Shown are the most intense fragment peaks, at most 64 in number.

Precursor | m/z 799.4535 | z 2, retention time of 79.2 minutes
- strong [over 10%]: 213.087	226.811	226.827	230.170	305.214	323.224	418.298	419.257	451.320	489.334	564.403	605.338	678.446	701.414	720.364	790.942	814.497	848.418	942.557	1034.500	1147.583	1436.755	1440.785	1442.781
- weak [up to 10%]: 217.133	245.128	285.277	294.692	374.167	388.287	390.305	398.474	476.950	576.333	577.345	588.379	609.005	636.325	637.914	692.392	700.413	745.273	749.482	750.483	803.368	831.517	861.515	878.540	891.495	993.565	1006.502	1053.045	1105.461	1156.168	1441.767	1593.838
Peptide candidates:
  [TMTpro]-NWDQWIK[TMTpro] (0.99)
Calculated mass: 1596.8910 Da
Precursor error: +0.9 ppm
Protein match: Activator of Hsp90 ATPase homologue 1/2-like C-terminal domain-containing protein (Bd3635, Q6MHB5)
Neutral mass: 1596.892 Da
Stretches of unproven order: none
Fragment matches: y1 451.320, b3 720.364, b5 1034.500, y2 564.403, intact tag 305.214, b4 848.418, b1 419.257, b6 1147.583, p-NH3(2+) 790.942, b2 605.338, y4 878.540, y3 750.483, y4-NH3 861.515, a5 1006.502, a2 577.345, y5 993.565

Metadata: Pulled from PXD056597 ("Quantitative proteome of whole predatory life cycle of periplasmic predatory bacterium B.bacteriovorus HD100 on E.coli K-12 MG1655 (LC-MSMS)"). Organism of origin: Bdellovibrio bacteriovorus HD100. Conditions of this sample: strain: HD100 and K-12 MG1655; material: cell pellet; genotype: wild type; medium: Ca/HEPES buffer. Cleaved with trypsin. The instrument was Orbitrap Fusion Lumos.